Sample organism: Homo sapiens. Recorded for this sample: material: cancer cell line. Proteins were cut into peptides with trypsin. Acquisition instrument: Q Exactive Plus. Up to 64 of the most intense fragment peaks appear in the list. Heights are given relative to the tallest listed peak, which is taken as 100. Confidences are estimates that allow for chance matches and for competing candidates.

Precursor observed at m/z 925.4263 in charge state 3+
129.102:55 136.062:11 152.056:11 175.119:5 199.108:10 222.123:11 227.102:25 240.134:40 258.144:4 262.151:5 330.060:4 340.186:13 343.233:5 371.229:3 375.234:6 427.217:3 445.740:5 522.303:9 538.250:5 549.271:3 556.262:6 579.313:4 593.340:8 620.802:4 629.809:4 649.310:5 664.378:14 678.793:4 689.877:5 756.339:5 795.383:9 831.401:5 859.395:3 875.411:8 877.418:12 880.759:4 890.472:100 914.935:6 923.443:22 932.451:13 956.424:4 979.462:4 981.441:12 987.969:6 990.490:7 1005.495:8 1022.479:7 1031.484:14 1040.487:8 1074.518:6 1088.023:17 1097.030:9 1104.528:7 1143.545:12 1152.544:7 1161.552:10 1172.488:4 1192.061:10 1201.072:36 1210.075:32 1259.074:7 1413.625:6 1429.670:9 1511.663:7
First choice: EKPELSEPSHLNGPSS(+79.97)DPEAAFLSR (prob. 0.85); EKPELSEPSHLNGPS(+79.97)SDPEAAFLSR (prob. 0.10)
Localization is not certain.
Modifications: phosphorylation on S16
Chemical formula: C116H181N32O45P
Calculated monoisotopic mass: 2773.2596 Da
Matched intensity: 54%
Bond coverage: 12 of 24
Residues whose order the peaks leave open: E1-K2, P3-E7, P8-G13, P14-S15, P18-E19
Peak identities under the best match: 890.472 (y8), 240.134 (b2-H2O), 1210.075 (y23-H3PO4 2+), 227.102 (PE internal), 664.378 (y6), 340.186 (PEL internal), 932.451 (y18-H3PO4 2+), 981.441 (y18 2+), 199.108 (PE-CO internal), 1161.552 (y11-H3PO4), 1429.670 (y14-H3PO4), 795.383 (b7-H2O), 1097.030 (y21-H3PO4 2+), 522.303 (y4), 1040.487 (y20-H3PO4 2+), 1005.495 (y9), 593.340 (y5), 1259.074 (y23 2+), 375.234 (y3), 1074.518 (y10-H3PO4), 556.262 (PELSE internal), 175.119 (y1), 262.151 (y2), 445.740 (y8 2+), 1172.488 (y10), 629.809 (y12-H3PO4 2+), 678.793 (y12 2+), 579.313 (b5-H2O), 258.144 (b2), 427.217 (PELS internal)